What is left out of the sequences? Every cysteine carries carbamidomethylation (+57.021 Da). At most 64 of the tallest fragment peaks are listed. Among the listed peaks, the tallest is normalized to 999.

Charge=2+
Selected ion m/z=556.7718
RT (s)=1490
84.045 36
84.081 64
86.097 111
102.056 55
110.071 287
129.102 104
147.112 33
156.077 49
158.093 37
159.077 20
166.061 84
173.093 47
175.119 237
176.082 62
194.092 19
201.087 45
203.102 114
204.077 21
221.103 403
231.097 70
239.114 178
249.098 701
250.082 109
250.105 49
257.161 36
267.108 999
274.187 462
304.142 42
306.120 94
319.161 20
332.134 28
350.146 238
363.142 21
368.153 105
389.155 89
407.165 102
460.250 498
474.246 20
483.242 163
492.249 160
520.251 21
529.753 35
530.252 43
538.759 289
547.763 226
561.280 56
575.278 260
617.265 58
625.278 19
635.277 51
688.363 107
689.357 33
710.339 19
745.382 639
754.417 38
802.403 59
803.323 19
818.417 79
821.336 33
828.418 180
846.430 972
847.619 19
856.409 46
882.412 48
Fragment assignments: 175.119: y1 +R | 274.187: y2 +V | 460.250: y4 +GE | 575.278: y5 +D | 688.363: y6 +L | 745.382: y7 +G | 846.430: y8 +T | 492.249: y9^2+ +H | 267.108: b2 +EH | 368.153: b3 +T | 158.093: y1-17 | 257.161: y2-17 | 828.418: y8-18 | 483.242: y9-18^2+ | 249.098: b2-18 | 350.146: b3-18 | 407.165: b4-18 | 520.251: b5-18 | 635.277: b6-18 | 821.336: b8-18 | 102.056: a1 | 239.114: a2 | 547.763: precursor-18^2+ | 159.077: TG internal | 84.045: Imm-E-18 | 86.097: Imm-L/I | 110.071: Imm-H
Best match: EHTGLDGEVR - secure
Formula: C45H73N15O18; Precursor mass error: +2.9 ppm; Bonds covered: 8 of 9; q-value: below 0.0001; Species: Amycolatopsis mediterranei; Measured neutral mass: 1111.529 Da; Residues the ladder does not order: G7-E8

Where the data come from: The specimen is from Amycolatopsis mediterranei S699. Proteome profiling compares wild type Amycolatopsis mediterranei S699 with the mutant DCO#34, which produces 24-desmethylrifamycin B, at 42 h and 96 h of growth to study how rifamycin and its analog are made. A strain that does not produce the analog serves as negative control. The sample: material: cells. The enzyme used for digestion was trypsin. MS instrument: Q Exactive.